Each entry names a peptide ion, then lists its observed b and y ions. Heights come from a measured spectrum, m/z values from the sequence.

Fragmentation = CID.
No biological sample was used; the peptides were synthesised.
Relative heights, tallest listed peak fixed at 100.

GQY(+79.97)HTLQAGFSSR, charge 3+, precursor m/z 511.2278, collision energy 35
• 175.119 2 (y1)
• 186.087 4 (b2)
• 248.629 2 (y4 2+)
• 262.151 4 (y2)
• 277.140 2 (y5 2+)
• 312.659 7 (y6 2+)
• 349.183 30 (y3)
• 376.688 32 (y7 2+)
• 390.657 13 (b6 2+)
• 429.117 7 (b3)
• 433.230 5 (y8 2+)
• 454.687 40 (b7 2+)
• 483.754 8 (y9 2+)
• 490.205 55 (b8 2+)
• 496.251 56 (y4)
• 518.716 6 (b9 2+)
• 552.283 2 (y10 2+)
• 553.273 100 (y5)
• 566.176 3 (b4)
• 592.250 14 (b10 2+)
• 624.310 78 (y6)
• 635.766 6 (b11 2+)
• 667.224 2 (b5)
• 673.798 19 (y11 2+)
• 679.282 2 (b12 2+)
• 752.369 19 (y7)
• 780.308 27 (b6)
• 908.366 5 (b7)
• 1036.425 1 (b9)

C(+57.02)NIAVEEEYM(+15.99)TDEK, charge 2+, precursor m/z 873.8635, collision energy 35
• 275.081 9 (b2)
• 276.155 4 (y2)
• 388.165 25 (b3)
• 391.182 4 (y3)
• 459.202 17 (b4)
• 492.230 12 (y4)
• 530.711 7 (y8 2+)
• 558.270 23 (b5)
• 639.265 15 (y5)
• 680.285 1 (y11 2+)
• 687.313 20 (b6)
• 736.827 1 (y12 2+)
• 802.329 22 (y6)
• 816.356 9 (b7)
• 931.371 24 (y7)
• 945.398 11 (b8)
• 1060.414 32 (y8)
• 1108.462 7 (b9)
• 1189.457 100 (y9)
• 1255.497 8 (b10)
• 1288.525 39 (y10)
• 1356.545 3 (b11)
• 1359.562 47 (y11)
• 1471.572 6 (b12)
• 1472.646 12 (y12)
• 1600.614 4 (b13)

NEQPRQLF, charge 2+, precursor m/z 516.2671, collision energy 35
• 166.086 7 (y1)
• 244.093 22 (b2)
• 279.170 4 (y2)
• 372.151 36 (b3)
• 377.186 5 (b6 2+)
• 394.724 7 (y6 2+)
• 407.229 2 (y3)
• 433.728 60 (b7 2+)
• 459.246 8 (y7 2+)
• 469.204 1 (b4)
• 563.330 3 (y4)
• 625.305 4 (b5)
• 660.383 100 (y5)
• 753.364 9 (b6)
• 788.441 38 (y6)
• 866.448 14 (b7)

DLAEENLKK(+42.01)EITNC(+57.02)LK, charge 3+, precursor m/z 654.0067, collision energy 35
• 229.118 8 (b2)
• 300.155 6 (b3)
• 374.705 2 (y6 2+)
• 420.228 2 (y3)
• 429.198 4 (b4)
• 524.279 4 (y8 2+)
• 534.270 13 (y4)
• 542.288 7 (b9 2+)
• 558.241 2 (b5)
• 588.326 7 (y9 2+)
• 606.809 26 (b10 2+)
• 635.318 45 (y5)
• 644.868 2 (y10 2+)
• 663.351 4 (b11 2+)
• 672.284 1 (b6)
• 701.890 4 (y11 2+)
• 713.875 7 (b12 2+)
• 748.402 20 (y6)
• 766.411 23 (y12 2+)
• 770.896 1 (b13 2+)
• 785.368 6 (b7)
• 830.932 16 (y13 2+)
• 850.912 2 (b14 2+)
• 866.451 100 (y14 2+)
• 877.445 6 (y7)
• 907.454 14 (b15 2+)
• 913.463 3 (b8)
• 1047.550 1 (y8)
• 1083.568 2 (b9)
• 1212.611 5 (b10)

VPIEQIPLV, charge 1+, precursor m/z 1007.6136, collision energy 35
• 328.223 1 (y3)
• 439.255 4 (b4)
• 441.307 1 (y4)
• 567.314 13 (b5)
• 569.366 1 (y5)
• 680.398 100 (b6)
• 777.451 2 (b7)
• 890.535 13 (b8)

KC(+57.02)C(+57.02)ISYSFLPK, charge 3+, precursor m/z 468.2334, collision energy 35
• 244.166 13 (y2)
• 252.663 2 (y4 2+)
• 281.627 5 (b4 2+)
• 289.133 1 (b2)
• 296.179 12 (y5 2+)
• 325.143 100 (b5 2+)
• 357.250 12 (y3)
• 377.710 37 (y6 2+)
• 406.675 8 (b6 2+)
• 421.226 14 (y7 2+)
• 449.164 10 (b3)
• 450.191 27 (b7 2+)
• 504.318 21 (y4)
• 523.725 3 (b8 2+)
• 562.248 25 (b4)
• 580.267 23 (b9 2+)
• 591.350 50 (y5)
• 628.794 3 (b10 2+)
• 649.280 22 (b5)
• 754.413 60 (y6)
• 812.343 6 (b6)
• 841.445 12 (y7)
• 899.375 1 (b7)

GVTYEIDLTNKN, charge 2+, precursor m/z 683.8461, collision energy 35
• 258.145 11 (b3)
• 261.156 12 (y2)
• 375.199 32 (y3)
• 421.208 5 (b4)
• 476.246 60 (y4)
• 550.251 34 (b5)
• 555.277 20 (y9 2+)
• 589.330 36 (y5)
• 605.801 68 (y10 2+)
• 617.819 39 (b11 2+)
• 655.335 2 (y11 2+)
• 663.335 100 (b6)
• 704.357 79 (y6)
• 778.362 33 (b7)
• 817.441 54 (y7)
• 891.446 55 (b8)
• 946.484 35 (y8)
• 992.494 35 (b9)
• 1106.536 17 (b10)
• 1109.547 23 (y9)
• 1210.595 12 (y10)
• 1234.631 84 (b11)

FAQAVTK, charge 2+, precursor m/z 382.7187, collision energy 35
• 147.113 4 (y1)
• 219.113 35 (b2)
• 248.160 8 (y2)
• 273.666 2 (y5 2+)
• 347.171 8 (b3)
• 418.208 20 (b4)
• 517.277 5 (b5)
• 546.325 100 (y5)
• 617.362 20 (y6)
• 618.325 9 (b6)

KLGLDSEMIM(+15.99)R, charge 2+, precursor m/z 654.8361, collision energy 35
• 242.186 8 (b2)
• 412.292 15 (b4)
• 527.319 54 (b5)
• 566.279 23 (y4)
• 590.789 31 (y10 2+)
• 614.351 54 (b6)
• 695.321 8 (y5)
• 743.393 15 (b7)
• 782.354 85 (y6)
• 897.380 54 (y7)
• 1010.465 8 (y8)
• 1067.486 100 (y9)
• 1180.570 54 (y10)

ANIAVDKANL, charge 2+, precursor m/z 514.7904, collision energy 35
• 186.087 35 (b2)
• 246.145 8 (y2)
• 280.656 2 (y5 2+)
• 299.171 46 (b3)
• 317.182 2 (y3)
• 370.208 32 (b4)
• 422.250 10 (y8 2+)
• 445.277 8 (y4)
• 449.243 71 (b9 2+)
• 469.277 28 (b5)
• 479.272 2 (y9 2+)
• 560.304 58 (y5)
• 584.304 7 (b6)
• 659.372 77 (y6)
• 712.399 7 (b7)
• 730.409 100 (y7)
• 783.436 20 (b8)
• 843.493 21 (y8)
• 897.479 13 (b9)

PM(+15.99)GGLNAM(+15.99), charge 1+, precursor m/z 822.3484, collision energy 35
• 245.095 2 (b2)
• 302.117 4 (b3)
• 351.133 6 (y3)
• 359.138 6 (b4)
• 464.217 2 (y4)
• 472.222 27 (b5)
• 521.239 1 (y5)
• 578.260 34 (y6)
• 586.265 51 (b6)
• 657.302 100 (b7)
• 725.296 6 (y7)